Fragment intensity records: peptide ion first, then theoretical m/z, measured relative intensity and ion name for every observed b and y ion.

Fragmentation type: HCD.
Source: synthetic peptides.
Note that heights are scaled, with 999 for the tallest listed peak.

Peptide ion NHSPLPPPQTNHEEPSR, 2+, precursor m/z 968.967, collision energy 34
<peaks>
(175.119,31) <y1>
(252.109,999) <b2>
(339.141,542) <b3>
(359.204,106) <y3>
(436.194,42) <b4>
(488.246,84) <y4>
(549.278,168) <b5>
(597.779,65) <y10 2+>
(617.289,21) <y5>
(646.305,188) <y11 2+>
(694.831,355) <y12 2+>
(754.348,38) <y6>
(799.900,10) <y14 2+>
(843.416,14) <y15 2+>
(868.391,27) <y7>
(969.438,79) <y8>
(1097.497,26) <y9>
(1194.550,130) <y10>
(1291.603,261) <y11>
(1388.655,893) <y12>
(1501.739,39) <y13>
(1598.792,433) <y14>
(1685.824,113) <y15>
</peaks>

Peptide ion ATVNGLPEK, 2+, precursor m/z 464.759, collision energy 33
<peaks>
(147.113,191) <y1>
(173.092,203) <b2>
(272.160,10) <b3>
(276.155,55) <y2>
(373.208,999) <y3>
(378.716,12) <y7 2+>
(386.203,23) <b4>
(486.292,40) <y4>
(543.314,170) <y5>
(657.357,430) <y6>
(756.425,265) <y7>
(857.473,27) <y8>
</peaks>

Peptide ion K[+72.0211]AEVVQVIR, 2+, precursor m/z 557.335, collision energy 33
<peaks>
(175.119,215) <y1>
(272.160,286) <b2>
(288.203,64) <y2>
(307.703,4) <y5 2+>
(387.271,76) <y3>
(401.203,373) <b3>
(500.271,64) <b4>
(515.330,189) <y4>
(599.340,17) <b5>
(614.398,390) <y5>
(713.467,391) <y6>
(727.398,8) <b6>
(826.467,7) <b7>
(842.509,999) <y7>
(913.547,594) <y8>
</peaks>

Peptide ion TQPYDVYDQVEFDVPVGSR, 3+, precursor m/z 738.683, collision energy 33
<peaks>
(175.119,921) <y1>
(230.114,293) <b2>
(258.150,72) <y5 2+>
(319.172,101) <y3>
(418.241,79) <y4>
(515.294,999) <y5>
(614.362,611) <y6>
(729.389,321) <y7>
(876.457,387) <y8>
(982.415,46) <b8>
(1005.500,629) <y9>
(1104.568,159) <y10>
(1110.474,93) <b9>
(1209.542,25) <b10>
(1347.654,53) <y12>
(1510.717,50) <y13>
</peaks>

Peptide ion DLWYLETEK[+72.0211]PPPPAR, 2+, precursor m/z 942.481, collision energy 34
<peaks>
(175.119,113) <y1>
(229.118,86) <b2>
(343.209,30) <y3>
(415.198,250) <b3>
(440.262,103) <y4>
(537.314,138) <y5>
(578.261,101) <b4>
(634.367,999) <y6>
(691.345,31) <b5>
(820.388,24) <b6>
(834.483,216) <y7>
(963.526,133) <y8>
(1064.573,231) <y9>
(1193.616,275) <y10>
(1306.700,224) <y11>
(1469.763,93) <y12>
(1655.843,13) <y13>
</peaks>

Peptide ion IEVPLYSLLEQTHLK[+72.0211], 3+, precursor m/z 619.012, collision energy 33
<peaks>
(110.071,49) <y1 2+>
(243.134,999) <b2>
(342.202,56) <b3>
(414.217,10) <y6 2+>
(439.255,18) <b4>
(470.759,22) <y7 2+>
(527.301,12) <y8 2+>
(552.339,14) <b5>
(570.817,24) <y9 2+>
(652.348,82) <y10 2+>
(708.890,30) <y11 2+>
(757.417,289) <y12 2+>
(806.951,60) <y13 2+>
(827.426,285) <y6>
(940.510,337) <y7>
(1053.594,147) <y8>
(1140.626,319) <y9>
(1303.689,368) <y10>
(1416.773,86) <y11>
(1513.826,39) <y12>
</peaks>

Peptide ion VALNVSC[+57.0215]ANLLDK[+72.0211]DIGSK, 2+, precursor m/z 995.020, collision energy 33
<peaks>
(147.113,281) <y1>
(171.113,770) <b2>
(234.145,141) <y2>
(284.197,338) <b3>
(291.166,676) <y3>
(398.240,907) <b4>
(404.250,509) <y4>
(497.308,326) <b5>
(519.277,562) <y5>
(584.340,56) <b6>
(719.393,794) <y6>
(834.420,999) <y7>
(929.451,100) <b9>
(947.504,789) <y8>
(1060.589,449) <y9>
(1174.631,866) <y10>
(1245.668,571) <y11>
</peaks>

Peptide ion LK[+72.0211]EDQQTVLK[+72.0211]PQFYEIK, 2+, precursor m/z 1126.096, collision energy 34
<peaks>
(147.113,109) <y1>
(260.197,124) <y2>
(314.207,241) <b2>
(443.250,116) <b3>
(552.303,97) <y4>
(558.277,65) <b4>
(686.336,69) <b5>
(699.371,112) <y5>
(924.483,999) <y7>
(1124.599,159) <y8>
(1127.594,78) <b9>
(1237.683,102) <y9>
(1336.751,66) <y10>
(1437.799,110) <y11>
</peaks>

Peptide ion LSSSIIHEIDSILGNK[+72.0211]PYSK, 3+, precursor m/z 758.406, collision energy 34
<peaks>
(147.113,155) <y1>
(199.108,33) <y3 2+>
(201.123,601) <b2>
(234.145,185) <y2>
(288.155,40) <b3>
(375.187,21) <b4>
(397.208,71) <y3>
(404.714,29) <y6 2+>
(488.271,32) <b5>
(489.766,47) <y8 2+>
(490.774,20) <b9 2+>
(494.261,999) <y4>
(548.288,44) <b10 2+>
(591.804,24) <b11 2+>
(694.377,150) <y5>
(738.414,77) <b7>
(790.420,40) <b15 2+>
(808.420,168) <y6>
(865.441,869) <y7>
(867.457,304) <b8>
(978.525,448) <y8>
(980.541,198) <b9>
(1095.568,191) <b10>
(1178.642,25) <y10>
(1182.600,281) <b11>
(1293.668,36) <y11>
(1295.684,96) <b12>
(1406.753,39) <y12>
(1672.854,28) <y14>
</peaks>

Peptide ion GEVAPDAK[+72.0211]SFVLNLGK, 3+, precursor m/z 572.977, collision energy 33
<peaks>
(147.113,283) <y1>
(187.071,999) <b2>
(204.134,466) <y2>
(286.140,978) <b3>
(317.218,276) <y3>
(357.177,199) <b4>
(431.261,562) <y4>
(454.230,53) <b5>
(544.345,887) <y5>
(640.294,72) <b7>
(643.414,514) <y6>
(680.877,392) <y12 2+>
(790.482,352) <y7>
(840.410,53) <b8>
(877.514,789) <y8>
(1077.630,133) <y9>
(1148.667,112) <y10>
(1263.694,124) <y11>
</peaks>